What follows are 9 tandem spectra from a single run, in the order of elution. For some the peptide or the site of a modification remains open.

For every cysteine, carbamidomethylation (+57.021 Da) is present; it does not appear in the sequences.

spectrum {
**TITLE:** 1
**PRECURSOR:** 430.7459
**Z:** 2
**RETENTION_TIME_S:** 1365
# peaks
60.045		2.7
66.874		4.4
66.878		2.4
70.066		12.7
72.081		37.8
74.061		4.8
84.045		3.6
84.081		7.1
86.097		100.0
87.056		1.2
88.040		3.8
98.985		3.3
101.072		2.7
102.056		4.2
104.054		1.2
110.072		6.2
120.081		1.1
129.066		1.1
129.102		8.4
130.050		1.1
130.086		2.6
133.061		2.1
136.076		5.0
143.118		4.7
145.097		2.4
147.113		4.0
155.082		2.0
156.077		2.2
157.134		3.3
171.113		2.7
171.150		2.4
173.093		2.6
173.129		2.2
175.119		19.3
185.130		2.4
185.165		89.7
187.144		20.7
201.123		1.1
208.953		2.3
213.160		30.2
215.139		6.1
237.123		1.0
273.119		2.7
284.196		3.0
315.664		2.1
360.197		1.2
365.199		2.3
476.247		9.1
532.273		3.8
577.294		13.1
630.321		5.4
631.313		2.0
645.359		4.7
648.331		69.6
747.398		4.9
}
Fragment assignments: 175.119 is y1+, 476.247 is y4+, 577.294 is y5+, 648.331 is y6+, 747.398 is y7+, 213.160 is b2+, 284.196 is b3+, 273.119 is y2-NH3+, 630.321 is y6-H2O+, 315.664 is y6-H2O++, 365.199 is y7-H2O++, 185.165 is a2+, 143.118 is int VA-CO, 145.097 is int AT-CO, 155.082 is int AT-H2O, 171.113 is int VA, 173.093 is int AT, 60.045 is immonium S, 72.081 is immonium V, 74.061 is immonium T, 86.097 is immonium L/I, 88.040 is immonium D
Peptide: LVATSVDR 85%
PTMs: none
Calculated mass: 859.4763 Da
Precursor neutral mass: 859.477 Da
Stretches of unproven order: S5-D7

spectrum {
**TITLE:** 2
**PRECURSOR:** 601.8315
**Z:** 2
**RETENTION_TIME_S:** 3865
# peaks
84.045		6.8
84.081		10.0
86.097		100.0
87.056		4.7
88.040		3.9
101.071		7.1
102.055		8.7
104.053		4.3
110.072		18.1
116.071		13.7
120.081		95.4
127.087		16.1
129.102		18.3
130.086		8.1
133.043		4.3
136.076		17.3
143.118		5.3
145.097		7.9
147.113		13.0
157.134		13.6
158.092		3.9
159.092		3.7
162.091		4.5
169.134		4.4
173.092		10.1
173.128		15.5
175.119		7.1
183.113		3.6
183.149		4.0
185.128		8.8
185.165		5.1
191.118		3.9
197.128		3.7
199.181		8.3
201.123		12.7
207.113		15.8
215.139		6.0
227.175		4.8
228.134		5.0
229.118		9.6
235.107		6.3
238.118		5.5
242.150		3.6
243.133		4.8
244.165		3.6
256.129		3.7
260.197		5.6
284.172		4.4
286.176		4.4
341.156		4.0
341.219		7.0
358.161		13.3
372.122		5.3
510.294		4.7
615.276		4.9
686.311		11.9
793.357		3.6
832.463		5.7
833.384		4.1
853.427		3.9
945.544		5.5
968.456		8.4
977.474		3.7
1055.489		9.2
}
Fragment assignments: -
Peptide: unassigned
Precursor neutral mass: 1201.648 Da

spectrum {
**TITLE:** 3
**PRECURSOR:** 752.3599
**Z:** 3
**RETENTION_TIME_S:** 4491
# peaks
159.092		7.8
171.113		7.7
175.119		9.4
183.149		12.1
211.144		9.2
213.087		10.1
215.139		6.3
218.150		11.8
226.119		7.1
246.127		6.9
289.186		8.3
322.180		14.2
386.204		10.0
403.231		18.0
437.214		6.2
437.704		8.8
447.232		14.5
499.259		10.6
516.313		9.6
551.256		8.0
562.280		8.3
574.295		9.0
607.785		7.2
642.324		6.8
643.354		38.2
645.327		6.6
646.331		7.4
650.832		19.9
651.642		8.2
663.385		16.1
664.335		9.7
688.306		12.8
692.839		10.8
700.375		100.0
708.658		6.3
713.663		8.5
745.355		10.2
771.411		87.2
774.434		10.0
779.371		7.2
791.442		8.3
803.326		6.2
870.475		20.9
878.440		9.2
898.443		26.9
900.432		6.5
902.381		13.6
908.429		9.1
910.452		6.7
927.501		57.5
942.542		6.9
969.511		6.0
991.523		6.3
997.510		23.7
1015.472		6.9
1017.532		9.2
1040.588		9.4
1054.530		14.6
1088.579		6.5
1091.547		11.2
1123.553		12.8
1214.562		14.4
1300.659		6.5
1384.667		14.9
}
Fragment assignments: -
Peptide: no reliable match
Precursor neutral mass: 2254.058 Da

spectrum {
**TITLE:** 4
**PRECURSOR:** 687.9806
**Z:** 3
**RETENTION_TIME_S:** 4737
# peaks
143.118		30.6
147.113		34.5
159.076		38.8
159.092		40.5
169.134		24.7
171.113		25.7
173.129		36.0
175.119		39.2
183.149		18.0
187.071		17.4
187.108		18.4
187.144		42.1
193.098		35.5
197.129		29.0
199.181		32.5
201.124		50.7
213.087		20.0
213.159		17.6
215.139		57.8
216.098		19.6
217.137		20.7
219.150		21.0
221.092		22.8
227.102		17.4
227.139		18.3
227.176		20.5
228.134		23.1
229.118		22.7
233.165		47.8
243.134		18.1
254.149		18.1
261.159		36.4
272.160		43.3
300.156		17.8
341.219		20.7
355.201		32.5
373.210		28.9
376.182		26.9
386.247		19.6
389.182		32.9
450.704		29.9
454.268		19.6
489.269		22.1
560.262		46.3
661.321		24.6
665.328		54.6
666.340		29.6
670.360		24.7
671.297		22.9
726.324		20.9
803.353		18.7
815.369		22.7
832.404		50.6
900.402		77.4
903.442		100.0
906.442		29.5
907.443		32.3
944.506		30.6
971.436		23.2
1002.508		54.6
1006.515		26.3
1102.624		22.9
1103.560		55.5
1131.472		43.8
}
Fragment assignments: 175.119 is y1+, 560.262 is y4+, 803.353 is y6+, 900.402 is y7+, 450.704 is y7++, 971.436 is y8+, 1131.472 is y9+, 261.159 is b2+, 832.404 is b7+, 671.297 is y5-NH3+, 815.369 is b7-NH3+, 233.165 is a2+, 159.092 is immonium W
Peptide: FIVDGNWVCAPDQPQCR 99%
PTMs: only the fixed ones
Calculated mass: 2060.9197 Da
Precursor neutral mass: 2060.920 Da
Stretches of unproven order: F1-I2, V3-W7, D12-Q13, P14-C16

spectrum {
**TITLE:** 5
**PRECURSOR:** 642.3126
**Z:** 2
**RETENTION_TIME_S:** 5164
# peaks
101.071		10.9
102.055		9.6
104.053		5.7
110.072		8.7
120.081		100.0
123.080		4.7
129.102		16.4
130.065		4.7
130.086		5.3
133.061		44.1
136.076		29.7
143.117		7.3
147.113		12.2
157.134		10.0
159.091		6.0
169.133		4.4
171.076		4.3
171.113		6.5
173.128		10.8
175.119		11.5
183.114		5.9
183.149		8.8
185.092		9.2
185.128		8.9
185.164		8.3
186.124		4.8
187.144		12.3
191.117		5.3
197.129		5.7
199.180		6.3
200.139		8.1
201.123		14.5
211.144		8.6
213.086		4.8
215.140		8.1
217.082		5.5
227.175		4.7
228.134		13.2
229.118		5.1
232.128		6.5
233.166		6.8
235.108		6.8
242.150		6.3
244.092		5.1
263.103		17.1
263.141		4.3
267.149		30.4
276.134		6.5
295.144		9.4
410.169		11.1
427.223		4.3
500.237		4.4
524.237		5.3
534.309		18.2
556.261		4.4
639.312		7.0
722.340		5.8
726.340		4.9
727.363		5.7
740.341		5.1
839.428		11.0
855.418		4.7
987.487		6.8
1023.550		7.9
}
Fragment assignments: -
Peptide: no peptide assigned
Precursor neutral mass: 1282.611 Da

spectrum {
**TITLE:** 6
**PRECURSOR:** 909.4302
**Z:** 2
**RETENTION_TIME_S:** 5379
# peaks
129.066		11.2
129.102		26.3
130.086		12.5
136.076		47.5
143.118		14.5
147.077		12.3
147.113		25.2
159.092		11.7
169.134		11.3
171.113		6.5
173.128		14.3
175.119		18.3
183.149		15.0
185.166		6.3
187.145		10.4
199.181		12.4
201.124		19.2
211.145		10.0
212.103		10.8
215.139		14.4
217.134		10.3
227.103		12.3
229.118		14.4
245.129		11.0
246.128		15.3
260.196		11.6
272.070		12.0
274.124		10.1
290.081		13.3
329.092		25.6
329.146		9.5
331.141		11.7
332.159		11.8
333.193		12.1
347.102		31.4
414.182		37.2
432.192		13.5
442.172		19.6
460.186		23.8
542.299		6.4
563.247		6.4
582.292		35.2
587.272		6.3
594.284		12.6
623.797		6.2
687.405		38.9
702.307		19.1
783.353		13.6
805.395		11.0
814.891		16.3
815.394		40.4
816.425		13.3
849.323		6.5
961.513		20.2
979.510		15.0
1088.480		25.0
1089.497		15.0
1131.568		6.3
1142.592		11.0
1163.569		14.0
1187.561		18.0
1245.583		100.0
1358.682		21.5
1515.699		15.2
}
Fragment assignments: 147.113 is y1+, 805.395 is y7+, 1245.583 is y11+, 290.081 is b2+, 347.102 is b3+, 460.186 is b4+, 129.102 is y1-H2O+, 130.086 is y1-NH3+, 272.070 is b2-H2O+, 329.092 is b3-H2O+, 442.172 is b4-H2O+, 432.192 is a4+, 331.141 is int CGI
Peptide: ECGILPDDISDDIIDK 90%
PTMs: only the fixed ones
Calculated mass: 1816.8401 Da
Precursor neutral mass: 1816.846 Da
Stretches of unproven order: E1-C2, P6-I9, S10-D15

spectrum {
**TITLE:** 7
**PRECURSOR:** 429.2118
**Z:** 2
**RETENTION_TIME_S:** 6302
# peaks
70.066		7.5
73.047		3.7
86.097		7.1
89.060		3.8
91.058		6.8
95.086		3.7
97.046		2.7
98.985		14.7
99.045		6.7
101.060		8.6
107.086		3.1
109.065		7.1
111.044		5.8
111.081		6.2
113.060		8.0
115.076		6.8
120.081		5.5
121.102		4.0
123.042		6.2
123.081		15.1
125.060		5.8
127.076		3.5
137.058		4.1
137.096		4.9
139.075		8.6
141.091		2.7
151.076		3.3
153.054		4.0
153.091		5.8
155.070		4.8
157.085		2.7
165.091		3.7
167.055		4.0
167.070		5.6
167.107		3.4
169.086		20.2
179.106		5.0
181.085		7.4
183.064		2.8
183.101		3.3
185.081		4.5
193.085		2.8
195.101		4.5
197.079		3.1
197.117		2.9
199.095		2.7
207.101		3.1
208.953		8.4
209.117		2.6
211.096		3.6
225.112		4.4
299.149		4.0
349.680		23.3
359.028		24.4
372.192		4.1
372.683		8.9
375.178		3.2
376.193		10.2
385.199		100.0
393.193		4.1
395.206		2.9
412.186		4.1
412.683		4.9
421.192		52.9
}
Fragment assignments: -
Peptide: unassigned
Precursor neutral mass: 856.409 Da

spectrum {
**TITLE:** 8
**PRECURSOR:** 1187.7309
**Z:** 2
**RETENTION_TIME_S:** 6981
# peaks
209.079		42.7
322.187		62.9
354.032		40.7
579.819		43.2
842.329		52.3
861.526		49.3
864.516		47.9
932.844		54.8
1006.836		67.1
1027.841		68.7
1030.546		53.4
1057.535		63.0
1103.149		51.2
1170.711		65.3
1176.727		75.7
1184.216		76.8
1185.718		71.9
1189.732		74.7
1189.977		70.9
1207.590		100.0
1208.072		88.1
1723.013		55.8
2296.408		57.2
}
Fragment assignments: -
Peptide: not identified
Precursor neutral mass: 2373.447 Da

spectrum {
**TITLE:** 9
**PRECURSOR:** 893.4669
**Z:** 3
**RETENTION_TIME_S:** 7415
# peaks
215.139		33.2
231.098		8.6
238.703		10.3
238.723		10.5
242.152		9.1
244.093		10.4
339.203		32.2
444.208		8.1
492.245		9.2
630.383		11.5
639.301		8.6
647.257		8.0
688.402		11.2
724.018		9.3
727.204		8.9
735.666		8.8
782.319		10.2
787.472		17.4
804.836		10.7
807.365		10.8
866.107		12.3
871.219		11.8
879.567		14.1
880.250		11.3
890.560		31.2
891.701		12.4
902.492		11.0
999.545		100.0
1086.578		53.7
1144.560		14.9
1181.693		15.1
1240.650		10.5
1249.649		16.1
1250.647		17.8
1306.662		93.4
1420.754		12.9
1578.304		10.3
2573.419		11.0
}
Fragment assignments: -
Peptide: no peptide assigned
Precursor neutral mass: 2677.379 Da

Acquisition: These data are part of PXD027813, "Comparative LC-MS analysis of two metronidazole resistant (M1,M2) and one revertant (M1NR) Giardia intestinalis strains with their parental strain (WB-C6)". The sample under study is from Giardia lamblia ATCC 50803. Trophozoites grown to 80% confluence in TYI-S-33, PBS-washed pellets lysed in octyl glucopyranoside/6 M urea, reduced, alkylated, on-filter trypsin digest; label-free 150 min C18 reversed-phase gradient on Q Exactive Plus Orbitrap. Sample details: material: trophozoite cells; medium: TYI-S-33; strain: WB-C6; genotype: parental, metronidazole sensitive. Digestion enzyme: trypsin. Fragmentation: HCD; instrument: Q Exactive Plus.